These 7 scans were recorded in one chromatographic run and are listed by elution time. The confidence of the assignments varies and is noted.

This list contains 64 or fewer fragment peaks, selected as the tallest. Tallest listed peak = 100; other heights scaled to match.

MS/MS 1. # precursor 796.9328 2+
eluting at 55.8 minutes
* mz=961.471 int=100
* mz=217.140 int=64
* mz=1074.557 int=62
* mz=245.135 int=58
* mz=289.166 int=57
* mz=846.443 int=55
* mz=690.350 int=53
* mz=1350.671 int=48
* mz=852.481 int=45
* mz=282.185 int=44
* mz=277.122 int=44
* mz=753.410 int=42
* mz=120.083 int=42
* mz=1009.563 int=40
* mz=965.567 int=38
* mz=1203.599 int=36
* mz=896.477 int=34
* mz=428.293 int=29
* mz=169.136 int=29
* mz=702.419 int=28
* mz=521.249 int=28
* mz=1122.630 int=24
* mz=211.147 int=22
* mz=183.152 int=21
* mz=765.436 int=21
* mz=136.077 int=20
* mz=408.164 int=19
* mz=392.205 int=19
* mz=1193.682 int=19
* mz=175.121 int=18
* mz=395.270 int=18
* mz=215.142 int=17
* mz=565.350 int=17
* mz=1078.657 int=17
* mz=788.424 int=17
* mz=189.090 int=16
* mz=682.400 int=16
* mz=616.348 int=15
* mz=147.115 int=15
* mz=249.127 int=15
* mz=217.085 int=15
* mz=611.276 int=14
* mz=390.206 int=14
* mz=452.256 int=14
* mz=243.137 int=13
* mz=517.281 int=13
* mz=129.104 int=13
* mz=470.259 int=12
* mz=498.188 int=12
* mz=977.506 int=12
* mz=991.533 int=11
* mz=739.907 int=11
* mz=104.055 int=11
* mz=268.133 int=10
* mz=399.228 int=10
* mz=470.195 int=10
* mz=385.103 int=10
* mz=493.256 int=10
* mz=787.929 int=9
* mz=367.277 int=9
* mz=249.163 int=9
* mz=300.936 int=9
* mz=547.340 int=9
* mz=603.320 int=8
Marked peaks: 175.121 y1+, 289.166 y2+, 517.281 y4+, 616.348 y5+, 753.410 y6+, 852.481 y7+, 965.567 y8+, 1078.657 y9+, 682.400 y12++, 739.907 y13++, 977.506 b9+, 385.103 b4-NH3+, 498.188 b5-NH3+, 611.276 b6-NH3+, 787.929 precursor-H2O++, 788.424 precursor-NH3++, 399.228 internal-GDLL
Ranked matches:
1) NN[Deamidated]GDLLIVHVIDNR	confident, 99%
Modified residues: deamidation on N2
Calculated mass: 1591.8318 Da
Intensity explained: 22%

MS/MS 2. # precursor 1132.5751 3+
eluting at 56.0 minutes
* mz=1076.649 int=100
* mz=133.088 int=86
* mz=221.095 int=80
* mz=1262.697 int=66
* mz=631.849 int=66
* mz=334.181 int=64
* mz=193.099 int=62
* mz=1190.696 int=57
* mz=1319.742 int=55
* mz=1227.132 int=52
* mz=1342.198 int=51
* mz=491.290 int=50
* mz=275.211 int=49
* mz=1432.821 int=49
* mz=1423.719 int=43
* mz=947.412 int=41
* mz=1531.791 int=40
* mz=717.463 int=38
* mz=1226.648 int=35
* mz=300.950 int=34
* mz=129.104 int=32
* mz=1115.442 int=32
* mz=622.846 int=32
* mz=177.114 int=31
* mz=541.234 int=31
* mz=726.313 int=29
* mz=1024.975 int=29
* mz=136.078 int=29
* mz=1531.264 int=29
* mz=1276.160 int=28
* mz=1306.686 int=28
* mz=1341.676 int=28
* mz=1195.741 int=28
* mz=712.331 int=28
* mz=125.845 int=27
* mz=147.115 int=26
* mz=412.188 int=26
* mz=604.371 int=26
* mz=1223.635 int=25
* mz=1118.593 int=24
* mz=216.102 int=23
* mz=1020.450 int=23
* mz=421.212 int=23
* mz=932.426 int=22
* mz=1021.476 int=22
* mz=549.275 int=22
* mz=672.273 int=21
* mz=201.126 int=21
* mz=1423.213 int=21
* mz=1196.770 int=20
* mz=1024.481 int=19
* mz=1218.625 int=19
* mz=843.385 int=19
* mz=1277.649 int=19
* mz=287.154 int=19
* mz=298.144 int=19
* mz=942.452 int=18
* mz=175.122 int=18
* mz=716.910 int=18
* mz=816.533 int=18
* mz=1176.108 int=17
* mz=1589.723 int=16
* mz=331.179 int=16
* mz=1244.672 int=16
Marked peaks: 147.115 y1+, 275.211 y2+, 491.290 y4+, 604.371 y5+, 717.463 y6+, 816.533 y7+, 1076.649 y9+, 1190.696 y10+, 1319.742 y11+, 1432.821 y12+, 716.910 y12++, 1118.593 y19++, 1176.108 y20++, 1226.648 y21++, 1276.160 y22++, 1341.676 y23++, 1423.213 y24++, 221.095 b2+, 334.181 b3+, 421.212 b4+, 549.275 b5+, 712.331 b6+, 843.385 b7+, 942.452 b8+, 129.104 y1-H2O+, 193.099 a2+, 201.126 internal-LS, 216.102 internal-SQ, 136.078 imm(Y), 1423.719 y24++ 13C
Ranked matches:
1) GYLSQYMVTDNDKM[Oxidation]EAVLENPYVLITDKK at M+2	confident, 98%
Modified residues: oxidation on M14
Calculated mass: 3392.6520 Da
Intensity explained: 51%

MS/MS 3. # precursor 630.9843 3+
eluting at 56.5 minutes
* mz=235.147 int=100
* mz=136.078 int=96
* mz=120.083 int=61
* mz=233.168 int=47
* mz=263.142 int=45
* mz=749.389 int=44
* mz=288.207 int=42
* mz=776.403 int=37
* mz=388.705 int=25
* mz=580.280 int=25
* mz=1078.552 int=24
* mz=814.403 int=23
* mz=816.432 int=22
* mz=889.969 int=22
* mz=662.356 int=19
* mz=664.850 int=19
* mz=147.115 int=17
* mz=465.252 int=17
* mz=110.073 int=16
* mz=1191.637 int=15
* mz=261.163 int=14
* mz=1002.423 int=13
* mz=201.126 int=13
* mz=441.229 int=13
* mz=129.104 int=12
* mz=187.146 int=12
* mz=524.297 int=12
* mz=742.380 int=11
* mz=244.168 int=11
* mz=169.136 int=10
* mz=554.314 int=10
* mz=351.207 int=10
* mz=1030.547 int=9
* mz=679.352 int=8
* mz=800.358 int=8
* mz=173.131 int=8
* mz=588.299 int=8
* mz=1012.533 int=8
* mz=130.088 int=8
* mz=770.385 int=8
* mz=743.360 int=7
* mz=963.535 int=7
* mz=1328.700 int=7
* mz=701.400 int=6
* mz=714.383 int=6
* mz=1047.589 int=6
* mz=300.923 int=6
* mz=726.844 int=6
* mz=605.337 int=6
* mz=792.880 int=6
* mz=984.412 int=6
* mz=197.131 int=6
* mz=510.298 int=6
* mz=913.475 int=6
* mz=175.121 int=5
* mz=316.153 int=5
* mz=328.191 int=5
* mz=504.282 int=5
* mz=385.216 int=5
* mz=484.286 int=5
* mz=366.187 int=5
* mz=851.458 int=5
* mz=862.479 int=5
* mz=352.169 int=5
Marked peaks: 147.115 y1+, 351.207 y3+, 465.252 y4+, 580.280 y5+, 679.352 y6+, 776.403 y7+, 388.705 y7++, 1002.423 y9+, 263.142 b2+, 129.104 y1-H2O+, 130.088 y1-NH3+, 984.412 y9-H2O+, 235.147 a2+, 169.136 internal-PV-CO, 173.131 internal-VT-CO, 197.131 internal-PV, 201.126 internal-VT, 316.153 internal-TVD, 328.191 internal-VDL, 120.083 imm(F), 136.078 imm(Y)
Ranked matches:
1) VYVTVDLVSDPVDNGFK and an aluminium ion in place of three protons (+23.958 Da), position not fixed by the fragments	probable, 90%

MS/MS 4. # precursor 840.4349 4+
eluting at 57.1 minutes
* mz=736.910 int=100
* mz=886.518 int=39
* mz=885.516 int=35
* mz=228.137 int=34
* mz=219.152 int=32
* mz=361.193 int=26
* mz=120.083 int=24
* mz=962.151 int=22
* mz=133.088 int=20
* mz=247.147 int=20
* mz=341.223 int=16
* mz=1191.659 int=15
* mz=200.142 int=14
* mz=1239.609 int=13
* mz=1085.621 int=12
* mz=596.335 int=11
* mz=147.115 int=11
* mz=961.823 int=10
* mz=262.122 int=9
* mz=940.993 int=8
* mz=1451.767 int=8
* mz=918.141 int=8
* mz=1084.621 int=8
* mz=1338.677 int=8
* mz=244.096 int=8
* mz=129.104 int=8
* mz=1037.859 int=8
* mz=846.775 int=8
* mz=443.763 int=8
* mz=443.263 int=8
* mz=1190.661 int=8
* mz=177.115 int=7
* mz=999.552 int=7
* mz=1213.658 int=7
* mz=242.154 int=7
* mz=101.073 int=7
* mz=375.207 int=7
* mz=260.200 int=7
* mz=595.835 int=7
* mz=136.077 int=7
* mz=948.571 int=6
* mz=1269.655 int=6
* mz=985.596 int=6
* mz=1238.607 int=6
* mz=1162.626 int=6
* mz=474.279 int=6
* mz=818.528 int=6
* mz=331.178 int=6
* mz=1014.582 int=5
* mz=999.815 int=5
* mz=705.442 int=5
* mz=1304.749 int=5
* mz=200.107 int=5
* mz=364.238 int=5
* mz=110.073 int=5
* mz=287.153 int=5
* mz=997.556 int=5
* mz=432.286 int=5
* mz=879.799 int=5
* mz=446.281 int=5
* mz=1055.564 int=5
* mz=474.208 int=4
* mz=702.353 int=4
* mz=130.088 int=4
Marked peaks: 147.115 y1+, 702.353 y6+, 999.552 y9+, 1162.626 y10+, 940.993 y16++, 1055.564 y18++, 1269.655 y23++, 846.775 y23+++, 879.799 y24+++, 918.141 y25+++, 961.823 y26+++, 247.147 b2+, 361.193 b3+, 474.279 b4+, 129.104 y1-H2O+, 130.088 y1-NH3+, 200.142 y2-H2O+, 219.152 a2+, 446.281 a4+, 228.137 internal-VGA, 375.207 internal-FNL, 474.208 internal-NLMD, 101.073 imm(Q), 110.073 imm(H), 120.083 imm(F), 136.077 imm(Y), 962.151 y26+++ 13C
Ranked matches:
1) VFNLMDVGANADTKPENIHQYAILASYYAK at M+2	probable, 90%
Modified residues: none
Calculated mass: 3355.6547 Da
Intensity explained: 40%
From protein: Phosphate acyltransferase (plsX, A0AAW8R9F9)

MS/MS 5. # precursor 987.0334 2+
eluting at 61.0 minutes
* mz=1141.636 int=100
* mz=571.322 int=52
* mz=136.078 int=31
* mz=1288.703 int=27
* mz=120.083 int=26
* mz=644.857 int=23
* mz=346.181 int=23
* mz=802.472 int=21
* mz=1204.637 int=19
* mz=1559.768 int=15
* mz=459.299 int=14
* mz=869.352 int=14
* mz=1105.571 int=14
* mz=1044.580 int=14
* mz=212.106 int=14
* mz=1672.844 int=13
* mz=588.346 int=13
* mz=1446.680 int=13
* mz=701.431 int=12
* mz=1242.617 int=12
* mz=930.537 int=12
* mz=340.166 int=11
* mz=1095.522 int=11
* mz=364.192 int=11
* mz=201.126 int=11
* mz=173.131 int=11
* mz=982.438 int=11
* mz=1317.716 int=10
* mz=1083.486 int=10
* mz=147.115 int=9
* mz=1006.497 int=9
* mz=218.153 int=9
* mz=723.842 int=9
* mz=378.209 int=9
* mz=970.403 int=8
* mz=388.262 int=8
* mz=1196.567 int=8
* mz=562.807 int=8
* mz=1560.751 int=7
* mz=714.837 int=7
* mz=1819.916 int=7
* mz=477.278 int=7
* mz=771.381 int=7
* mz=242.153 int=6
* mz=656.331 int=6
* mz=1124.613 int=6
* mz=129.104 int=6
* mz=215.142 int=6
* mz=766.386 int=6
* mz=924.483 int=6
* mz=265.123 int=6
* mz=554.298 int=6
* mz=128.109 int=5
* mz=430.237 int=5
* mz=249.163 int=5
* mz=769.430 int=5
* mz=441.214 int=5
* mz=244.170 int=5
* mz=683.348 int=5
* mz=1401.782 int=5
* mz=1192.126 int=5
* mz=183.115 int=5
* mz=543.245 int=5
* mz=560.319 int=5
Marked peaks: no ion series assigned
Ranked matches: none found

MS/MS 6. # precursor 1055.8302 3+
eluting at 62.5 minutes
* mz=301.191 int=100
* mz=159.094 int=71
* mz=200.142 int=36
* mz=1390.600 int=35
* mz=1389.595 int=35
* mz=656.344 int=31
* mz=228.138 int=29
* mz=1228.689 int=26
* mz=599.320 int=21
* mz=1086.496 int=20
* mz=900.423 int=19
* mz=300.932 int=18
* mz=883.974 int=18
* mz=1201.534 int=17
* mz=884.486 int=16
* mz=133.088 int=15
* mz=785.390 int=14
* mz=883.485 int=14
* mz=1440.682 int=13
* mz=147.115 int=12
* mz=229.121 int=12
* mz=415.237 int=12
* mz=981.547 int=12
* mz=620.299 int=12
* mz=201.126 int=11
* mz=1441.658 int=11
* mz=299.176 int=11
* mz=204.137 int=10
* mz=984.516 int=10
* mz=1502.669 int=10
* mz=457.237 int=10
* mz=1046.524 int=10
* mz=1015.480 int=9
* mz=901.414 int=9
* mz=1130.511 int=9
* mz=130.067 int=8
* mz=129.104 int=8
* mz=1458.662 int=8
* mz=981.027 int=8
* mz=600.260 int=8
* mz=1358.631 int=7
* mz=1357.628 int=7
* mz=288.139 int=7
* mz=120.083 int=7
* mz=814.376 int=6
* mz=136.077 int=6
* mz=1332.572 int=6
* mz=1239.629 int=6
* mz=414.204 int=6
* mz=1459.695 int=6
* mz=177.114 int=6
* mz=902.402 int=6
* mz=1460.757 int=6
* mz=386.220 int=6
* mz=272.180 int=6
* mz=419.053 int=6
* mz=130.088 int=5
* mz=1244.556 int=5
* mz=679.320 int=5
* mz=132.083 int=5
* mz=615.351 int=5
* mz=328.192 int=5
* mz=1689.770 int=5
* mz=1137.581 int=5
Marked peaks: 147.115 y1+, 204.137 y2+, 301.191 y3+, 415.237 y4+, 599.320 y6+, 656.344 y7+, 785.390 y8+, 900.423 y9+, 1086.496 y10+, 1201.534 y11+, 1332.572 y12+, 1389.595 y13+, 1502.669 y14+, 228.138 b2+, 299.176 b3+, 414.204 b4+, 902.402 b9+, 1015.480 b10+, 1130.511 b11+, 1244.556 b12+, 1357.628 b13+, 129.104 y1-H2O+, 130.088 y1-NH3+, 1440.682 b14-H2O+, 1441.658 b14-NH3+, 200.142 a2+, 201.126 internal-LD-CO, 229.121 internal-LD, 159.094 imm(W), 1358.631 b13+ 13C, 1390.600 y13+ 13C
Ranked matches:
1) NIADGESSQLDNLTW[Oxidation]LGMDWDEGPSNPGK at M+3	probable, 90%
Modified residues: oxidation on W15
Calculated mass: 3161.3884 Da
Intensity explained: 67%
From protein: Glutamate--tRNA ligase (gltX, A0A7Z8G574)

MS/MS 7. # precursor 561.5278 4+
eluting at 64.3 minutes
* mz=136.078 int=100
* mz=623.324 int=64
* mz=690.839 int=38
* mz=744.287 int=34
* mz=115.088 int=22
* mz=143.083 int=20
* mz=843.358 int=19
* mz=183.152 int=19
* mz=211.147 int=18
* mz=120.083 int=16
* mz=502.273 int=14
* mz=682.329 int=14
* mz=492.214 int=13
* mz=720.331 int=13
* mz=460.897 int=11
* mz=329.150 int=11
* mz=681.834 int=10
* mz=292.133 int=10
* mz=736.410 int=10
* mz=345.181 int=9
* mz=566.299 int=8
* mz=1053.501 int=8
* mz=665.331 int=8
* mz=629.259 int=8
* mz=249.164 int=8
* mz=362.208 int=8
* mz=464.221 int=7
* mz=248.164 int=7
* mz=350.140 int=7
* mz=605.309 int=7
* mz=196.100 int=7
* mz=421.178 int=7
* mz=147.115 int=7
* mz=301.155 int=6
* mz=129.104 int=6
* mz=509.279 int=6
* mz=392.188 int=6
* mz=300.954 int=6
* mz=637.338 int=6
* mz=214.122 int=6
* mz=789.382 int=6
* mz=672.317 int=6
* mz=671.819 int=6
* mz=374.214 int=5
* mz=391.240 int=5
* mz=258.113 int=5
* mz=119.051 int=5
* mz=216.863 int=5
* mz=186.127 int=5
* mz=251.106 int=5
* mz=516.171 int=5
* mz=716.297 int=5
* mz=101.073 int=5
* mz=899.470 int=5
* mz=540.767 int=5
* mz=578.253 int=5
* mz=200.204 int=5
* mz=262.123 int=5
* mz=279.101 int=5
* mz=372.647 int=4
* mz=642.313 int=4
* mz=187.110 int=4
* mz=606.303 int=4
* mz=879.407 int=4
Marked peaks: 147.115 y1+, 248.164 y2+, 362.208 y3+, 509.279 y4+, 566.299 y5+, 623.324 y6+, 736.410 y7+, 899.470 y8+, 143.083 b2+, 214.122 b3+, 329.150 b4+, 492.214 b5+, 744.287 b7+, 843.358 b8+, 1053.501 b10+, 129.104 y1-H2O+, 345.181 y3-NH3+, 605.309 y6-H2O+, 606.303 y6-NH3+, 115.088 a2+, 186.127 a3+, 301.155 a4+, 464.221 a5+, 716.297 a7+, 183.152 internal-PL-CO, 211.147 internal-PL, 251.106 internal-DY-CO, 258.113 internal-AAD, 262.123 internal-FN, 279.101 internal-DY, 292.133 internal-YQ, 350.140 internal-ADY, 374.214 internal-PLY, 392.188 internal-DYL, 421.178 internal-AADY, 502.273 internal-PLYQ, 101.073 imm(Q), 120.083 imm(F), 136.078 imm(Y)
Ranked matches:
1) AAADYLDVPLYQYLGGFNTK + an aluminium ion in place of three protons (+23.958 Da) (site open)	probable, 90%

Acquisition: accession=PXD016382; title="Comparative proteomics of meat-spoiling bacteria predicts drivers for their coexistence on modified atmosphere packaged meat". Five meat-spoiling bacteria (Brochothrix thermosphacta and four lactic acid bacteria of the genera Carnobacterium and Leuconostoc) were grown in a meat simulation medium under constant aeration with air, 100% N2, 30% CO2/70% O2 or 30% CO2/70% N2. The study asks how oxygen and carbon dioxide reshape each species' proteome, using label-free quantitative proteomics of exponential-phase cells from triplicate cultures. Sample conditions: material: bacterial cells; medium: meat simulation medium; time: exponential growth phase. The digesting enzyme was trypsin. Fragmentation was carried out by HCD, with Q Exactive HF-X as the instrument.